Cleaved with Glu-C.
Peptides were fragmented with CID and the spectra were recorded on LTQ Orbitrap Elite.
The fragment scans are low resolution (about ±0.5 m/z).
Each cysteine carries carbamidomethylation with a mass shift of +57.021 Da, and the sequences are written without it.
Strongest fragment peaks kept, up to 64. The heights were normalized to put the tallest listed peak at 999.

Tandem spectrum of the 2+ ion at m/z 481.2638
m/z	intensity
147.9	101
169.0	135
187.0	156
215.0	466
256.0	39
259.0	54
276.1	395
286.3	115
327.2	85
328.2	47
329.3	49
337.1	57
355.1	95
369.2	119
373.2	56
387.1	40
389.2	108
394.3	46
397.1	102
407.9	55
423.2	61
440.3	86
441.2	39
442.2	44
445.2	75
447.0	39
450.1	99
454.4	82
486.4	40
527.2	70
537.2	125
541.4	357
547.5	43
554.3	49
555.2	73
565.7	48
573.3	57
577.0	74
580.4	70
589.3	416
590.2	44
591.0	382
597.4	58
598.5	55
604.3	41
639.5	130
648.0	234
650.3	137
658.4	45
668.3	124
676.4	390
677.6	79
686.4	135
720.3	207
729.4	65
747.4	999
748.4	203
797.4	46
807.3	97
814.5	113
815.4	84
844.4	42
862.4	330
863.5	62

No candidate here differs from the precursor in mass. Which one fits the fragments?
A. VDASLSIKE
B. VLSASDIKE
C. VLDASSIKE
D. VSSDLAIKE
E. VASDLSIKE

Answer: A, VDASLSIKE.

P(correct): 99%
Fragment assignments: y1 = 147.9, a2 = 187.0, b2 = 215.0, y2 = 276.1, y5-H2O++ or b3 = 286.3, b4-H2O = 355.1, b4 = 373.2, y3 = 389.2, b5 = 486.4, b6-H2O = 555.2, b6 = 573.3, y5 = 589.3, y5 M+1 = 590.2, b7-H2O = 668.3, y6 = 676.4, b7 = 686.4, y7-H2O = 729.4, y7 = 747.4, y7 M+1 = 748.4, b8-NH3 = 797.4, b8 = 814.5, y8-H2O = 844.4, y8 = 862.4, y8 M+1 = 863.5